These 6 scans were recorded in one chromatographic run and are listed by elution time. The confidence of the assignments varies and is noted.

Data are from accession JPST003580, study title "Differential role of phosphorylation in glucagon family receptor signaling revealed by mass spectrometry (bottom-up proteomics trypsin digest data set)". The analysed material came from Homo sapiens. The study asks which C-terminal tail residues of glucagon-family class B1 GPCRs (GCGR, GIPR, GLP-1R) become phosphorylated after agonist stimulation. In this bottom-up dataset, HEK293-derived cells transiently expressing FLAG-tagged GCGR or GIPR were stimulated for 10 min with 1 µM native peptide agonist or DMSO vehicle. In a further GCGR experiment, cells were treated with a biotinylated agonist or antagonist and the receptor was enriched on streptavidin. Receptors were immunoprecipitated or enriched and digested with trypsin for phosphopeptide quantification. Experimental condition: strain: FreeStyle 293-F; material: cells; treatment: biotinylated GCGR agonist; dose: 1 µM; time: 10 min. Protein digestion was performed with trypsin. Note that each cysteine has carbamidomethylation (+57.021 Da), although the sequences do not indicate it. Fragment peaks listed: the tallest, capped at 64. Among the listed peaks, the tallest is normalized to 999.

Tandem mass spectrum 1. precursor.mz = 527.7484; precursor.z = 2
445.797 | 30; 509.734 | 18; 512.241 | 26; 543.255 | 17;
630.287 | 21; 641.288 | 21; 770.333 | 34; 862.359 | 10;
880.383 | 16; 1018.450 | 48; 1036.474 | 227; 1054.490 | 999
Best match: QREESYSR
Certainty: 90%
Calculated monoisotopic mass: 1053.4839 Da
Bonds covered: 5 of 7
Ions assigned: 512.241 y4, 641.288 y5, 770.333 y6, 543.255 b4, 630.287 b5, 880.383 b7, 1054.490 prec

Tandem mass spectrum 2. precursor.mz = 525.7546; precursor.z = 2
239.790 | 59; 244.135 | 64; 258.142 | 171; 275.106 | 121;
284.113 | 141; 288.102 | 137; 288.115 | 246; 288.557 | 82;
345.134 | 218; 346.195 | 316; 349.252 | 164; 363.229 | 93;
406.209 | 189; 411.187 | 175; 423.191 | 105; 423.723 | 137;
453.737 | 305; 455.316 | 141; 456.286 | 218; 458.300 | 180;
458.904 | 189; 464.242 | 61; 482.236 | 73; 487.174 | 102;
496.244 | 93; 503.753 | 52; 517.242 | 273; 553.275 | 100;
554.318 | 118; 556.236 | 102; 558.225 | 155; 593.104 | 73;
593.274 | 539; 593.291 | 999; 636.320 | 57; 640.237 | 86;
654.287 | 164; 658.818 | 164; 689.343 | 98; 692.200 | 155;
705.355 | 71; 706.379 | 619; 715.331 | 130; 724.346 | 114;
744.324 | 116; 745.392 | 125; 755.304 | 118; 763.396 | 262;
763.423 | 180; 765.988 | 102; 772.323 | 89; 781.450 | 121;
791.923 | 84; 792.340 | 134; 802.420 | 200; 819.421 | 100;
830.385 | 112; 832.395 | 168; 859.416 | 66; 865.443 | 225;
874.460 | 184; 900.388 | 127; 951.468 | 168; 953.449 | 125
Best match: ADTGLETSTR
Certainty: 90%
Calculated monoisotopic mass: 1049.4989 Da
Bonds covered: 4 of 9
Ions assigned: 464.242 y4, 593.291 y5, 706.379 y6, 763.396 y7, 288.115 b3, 345.134 b4, 689.343 y6-NH3, 745.392 y7-H2O, 423.723 y8-H2O++, 517.242 prec-NH3++

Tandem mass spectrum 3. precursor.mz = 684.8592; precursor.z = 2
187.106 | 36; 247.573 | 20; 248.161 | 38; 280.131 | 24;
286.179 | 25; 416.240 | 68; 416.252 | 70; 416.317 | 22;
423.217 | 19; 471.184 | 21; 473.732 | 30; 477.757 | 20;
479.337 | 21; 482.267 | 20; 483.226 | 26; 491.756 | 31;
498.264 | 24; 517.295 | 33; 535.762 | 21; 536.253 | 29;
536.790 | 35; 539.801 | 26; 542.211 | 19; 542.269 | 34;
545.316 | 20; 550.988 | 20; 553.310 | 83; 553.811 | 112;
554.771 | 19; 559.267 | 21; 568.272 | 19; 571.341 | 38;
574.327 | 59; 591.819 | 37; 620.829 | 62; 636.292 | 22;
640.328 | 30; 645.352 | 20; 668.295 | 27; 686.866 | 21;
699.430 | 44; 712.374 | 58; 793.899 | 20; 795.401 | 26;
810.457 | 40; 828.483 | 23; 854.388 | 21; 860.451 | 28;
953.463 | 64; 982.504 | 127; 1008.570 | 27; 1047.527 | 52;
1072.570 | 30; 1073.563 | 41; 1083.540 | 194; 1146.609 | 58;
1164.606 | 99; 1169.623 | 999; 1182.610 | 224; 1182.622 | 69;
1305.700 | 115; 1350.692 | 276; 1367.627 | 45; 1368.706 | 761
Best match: SVVTGDVHGTPATK
Certainty: 99%
Calculated monoisotopic mass: 1367.7045 Da
Bonds covered: 8 of 13
Ions assigned: 248.161 y2, 416.252 y4, 517.295 y5, 574.327 y6, 810.457 y8, 982.504 y10, 491.756 y10++, 1083.540 y11, 542.269 y11++, 1182.610 y12, 591.819 y12++, 187.106 b2, 286.179 b3, 559.267 b6, 795.401 b8, 953.463 b10, 1164.606 y12-H2O, 640.328 b7-H2O, 1368.706 prec

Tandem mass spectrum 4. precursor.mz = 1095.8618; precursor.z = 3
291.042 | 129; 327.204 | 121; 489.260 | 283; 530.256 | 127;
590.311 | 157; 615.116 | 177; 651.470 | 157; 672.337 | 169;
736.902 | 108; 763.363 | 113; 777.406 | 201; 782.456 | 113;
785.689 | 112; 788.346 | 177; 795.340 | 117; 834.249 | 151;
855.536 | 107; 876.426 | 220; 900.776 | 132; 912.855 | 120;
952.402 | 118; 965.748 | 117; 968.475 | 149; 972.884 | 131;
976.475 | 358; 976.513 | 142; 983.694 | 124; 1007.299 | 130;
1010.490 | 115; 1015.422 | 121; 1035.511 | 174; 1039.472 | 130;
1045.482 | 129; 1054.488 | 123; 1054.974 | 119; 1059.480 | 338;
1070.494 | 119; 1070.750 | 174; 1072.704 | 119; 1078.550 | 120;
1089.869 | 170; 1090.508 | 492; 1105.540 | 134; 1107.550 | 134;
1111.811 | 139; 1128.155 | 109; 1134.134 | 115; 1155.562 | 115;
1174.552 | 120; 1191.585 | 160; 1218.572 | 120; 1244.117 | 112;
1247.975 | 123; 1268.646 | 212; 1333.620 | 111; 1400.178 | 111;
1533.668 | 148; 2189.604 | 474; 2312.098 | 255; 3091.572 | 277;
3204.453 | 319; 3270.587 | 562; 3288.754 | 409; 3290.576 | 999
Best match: LKPGDWSQQDIGTNLVEADNQAEWTDVQK
Certainty: 90%
Calculated monoisotopic mass: 3284.5586 Da
Bonds covered: 8 of 28
Ions assigned: 489.260 y4, 590.311 y5, 976.475 y8, 1218.572 y10, 1333.620 y11, 1533.668 y13, 1155.562 b10, 1268.646 b11, 968.475 b18-NH3++, 1089.869 prec-H2O+++

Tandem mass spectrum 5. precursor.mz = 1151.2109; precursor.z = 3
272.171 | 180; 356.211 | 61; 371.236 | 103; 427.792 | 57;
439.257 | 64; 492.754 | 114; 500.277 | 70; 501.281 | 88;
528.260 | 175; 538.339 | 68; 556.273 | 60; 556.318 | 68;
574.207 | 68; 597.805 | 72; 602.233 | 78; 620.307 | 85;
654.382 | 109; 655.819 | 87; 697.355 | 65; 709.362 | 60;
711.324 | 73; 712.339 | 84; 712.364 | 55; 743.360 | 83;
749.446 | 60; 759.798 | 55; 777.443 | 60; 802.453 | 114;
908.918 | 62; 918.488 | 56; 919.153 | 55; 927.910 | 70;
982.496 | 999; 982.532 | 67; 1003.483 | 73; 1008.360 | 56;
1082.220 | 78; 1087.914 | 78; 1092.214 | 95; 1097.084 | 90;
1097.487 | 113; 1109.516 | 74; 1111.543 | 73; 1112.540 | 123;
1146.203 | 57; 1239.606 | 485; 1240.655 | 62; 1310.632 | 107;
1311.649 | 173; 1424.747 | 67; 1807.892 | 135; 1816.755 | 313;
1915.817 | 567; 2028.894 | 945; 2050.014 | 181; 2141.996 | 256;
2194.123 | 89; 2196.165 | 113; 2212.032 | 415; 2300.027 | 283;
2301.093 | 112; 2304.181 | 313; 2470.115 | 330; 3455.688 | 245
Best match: EGIVECNGGVAEEDEVEVILAQEPAADQEVPR
Certainty: 90%
Calculated monoisotopic mass: 3450.6097 Da
Bonds covered: 12 of 31
Ions assigned: 272.171 y2, 371.236 y3, 500.277 y4, 743.360 y6, 982.496 y9, 1111.543 y10, 556.273 y10++, 1239.606 y11, 620.307 y11++, 1310.632 y12, 655.819 y12++, 712.364 y13++, 528.260 b5, 1816.755 b17, 1915.817 b18, 2028.894 b19, 2141.996 b20, 2470.115 b23

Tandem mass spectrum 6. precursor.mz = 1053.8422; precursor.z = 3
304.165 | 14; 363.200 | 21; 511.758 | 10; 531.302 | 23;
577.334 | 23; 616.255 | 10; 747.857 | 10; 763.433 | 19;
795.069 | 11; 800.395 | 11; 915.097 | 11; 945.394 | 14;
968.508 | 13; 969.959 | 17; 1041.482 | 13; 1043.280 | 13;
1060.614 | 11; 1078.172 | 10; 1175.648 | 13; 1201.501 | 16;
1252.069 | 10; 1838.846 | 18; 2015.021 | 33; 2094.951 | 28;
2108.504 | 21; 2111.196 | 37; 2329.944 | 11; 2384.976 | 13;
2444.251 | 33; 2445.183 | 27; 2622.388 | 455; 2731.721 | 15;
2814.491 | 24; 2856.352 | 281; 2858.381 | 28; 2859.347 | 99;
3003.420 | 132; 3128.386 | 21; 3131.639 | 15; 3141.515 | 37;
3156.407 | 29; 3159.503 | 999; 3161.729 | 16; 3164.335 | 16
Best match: GVFPEGEGDGSLPEDHFSELPQVDTILFK
Certainty: 60%
Ions assigned: 2015.021 y17, 2856.352 y26, 3003.420 y27, 304.165 b3, 945.394 b10, 3159.503 prec